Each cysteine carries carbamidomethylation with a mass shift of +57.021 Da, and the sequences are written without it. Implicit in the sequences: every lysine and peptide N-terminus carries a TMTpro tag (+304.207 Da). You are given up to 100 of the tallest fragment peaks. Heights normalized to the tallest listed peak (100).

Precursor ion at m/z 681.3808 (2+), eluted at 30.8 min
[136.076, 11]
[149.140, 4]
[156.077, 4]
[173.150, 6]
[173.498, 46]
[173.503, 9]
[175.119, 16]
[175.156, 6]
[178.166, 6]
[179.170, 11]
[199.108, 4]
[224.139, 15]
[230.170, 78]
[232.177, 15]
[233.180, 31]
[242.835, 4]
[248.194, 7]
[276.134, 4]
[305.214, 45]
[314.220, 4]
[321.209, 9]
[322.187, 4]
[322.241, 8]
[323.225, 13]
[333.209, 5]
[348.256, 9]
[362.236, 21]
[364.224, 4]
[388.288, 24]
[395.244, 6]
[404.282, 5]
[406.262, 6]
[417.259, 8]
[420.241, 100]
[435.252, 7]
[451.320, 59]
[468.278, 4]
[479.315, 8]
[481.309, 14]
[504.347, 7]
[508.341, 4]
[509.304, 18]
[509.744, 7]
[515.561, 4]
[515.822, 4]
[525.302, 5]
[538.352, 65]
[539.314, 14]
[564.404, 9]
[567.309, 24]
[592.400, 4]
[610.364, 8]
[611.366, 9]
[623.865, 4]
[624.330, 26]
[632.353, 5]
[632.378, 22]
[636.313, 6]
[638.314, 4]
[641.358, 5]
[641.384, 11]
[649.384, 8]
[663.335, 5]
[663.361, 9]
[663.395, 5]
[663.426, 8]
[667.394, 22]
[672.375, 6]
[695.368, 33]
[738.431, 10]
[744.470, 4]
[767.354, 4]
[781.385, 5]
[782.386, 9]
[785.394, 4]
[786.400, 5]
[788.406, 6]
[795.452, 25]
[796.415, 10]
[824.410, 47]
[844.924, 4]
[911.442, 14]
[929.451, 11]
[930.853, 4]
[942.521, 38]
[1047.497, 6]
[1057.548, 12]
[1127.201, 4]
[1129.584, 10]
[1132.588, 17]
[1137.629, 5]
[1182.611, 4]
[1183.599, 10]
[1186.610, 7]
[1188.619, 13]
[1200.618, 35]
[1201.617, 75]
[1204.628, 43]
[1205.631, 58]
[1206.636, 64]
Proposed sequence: DFGAESK 99%
Calculated monoisotopic mass: 1360.7484 Da; Matched intensity: 35%; Cleavages seen: 6 of 6; Protein's organism: Rattus norvegicus; Measured neutral mass: 1360.747 Da; Order taken from the database: none
Annotated peaks:
276.134 → FGA internal
305.214 → intact tag
420.241 → b_1
451.320 → y_1
538.352 → y_2
539.314 → a_2
567.309 → b_2
624.330 → b_3
649.384 → y_3-H2O
667.394 → y_3
672.375 → precursor-H2O++
695.368 → b_4
738.431 → y_4
795.452 → y_5
796.415 → a_5
824.410 → b_5
911.442 → b_6
942.521 → y_6

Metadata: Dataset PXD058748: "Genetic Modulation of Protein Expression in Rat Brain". The sample is from Rattus norvegicus. The sample: material: whole brain. The proteins had been digested by trypsin. Data were collected with HCD fragmentation on Orbitrap Fusion.